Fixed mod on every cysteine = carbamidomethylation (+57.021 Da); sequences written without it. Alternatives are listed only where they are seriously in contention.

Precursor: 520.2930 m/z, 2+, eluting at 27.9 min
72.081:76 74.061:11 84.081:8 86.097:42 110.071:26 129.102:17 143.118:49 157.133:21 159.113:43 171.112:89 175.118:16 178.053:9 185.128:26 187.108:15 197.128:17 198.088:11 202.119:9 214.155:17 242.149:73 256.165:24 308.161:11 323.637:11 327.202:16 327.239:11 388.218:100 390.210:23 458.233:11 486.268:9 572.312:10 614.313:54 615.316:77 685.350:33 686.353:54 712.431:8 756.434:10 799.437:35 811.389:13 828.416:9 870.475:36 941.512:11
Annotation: y4 (388.218); y6 (614.313); y7 (685.350); b2 (171.112); b3 (242.149); y1-H2O (129.102); a2 (143.118); a3 (214.155); int AL-CO (157.133); int AL (185.128); int AAL (256.165); int AALA (327.202); Imm-V (72.081); Imm-K-NH3 (84.081); Imm-L/I (86.097)
Matches:
1) VAALAPEPGSK (99%)
Mods: none; Calculated monoisotopic mass: 1038.5710 Da; Explained intensity: 56%; Backbone bonds with an ion: 5 of 10; From protein: Adenosylmethionine-8-amino-7-oxononanoate transaminase (RAM_40360, A0A9R0UCZ0); Protein positions: 91-101; Protein's organism: Amycolatopsis mediterranei

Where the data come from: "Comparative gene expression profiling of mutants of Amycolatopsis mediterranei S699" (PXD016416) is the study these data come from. Organism(s): Amycolatopsis mediterranei S699. Cells lysed in SDS/DTT buffer with heat-freeze cycles and bead beating, acetone/TCA precipitation, trypsin digestion (in-solution or in-gel), nanoLC C18 reversed-phase with data-dependent MS/MS on an Orbitrap. The sample: material: cells. Proteolytic enzyme: trypsin. Acquisition was done on Q Exactive.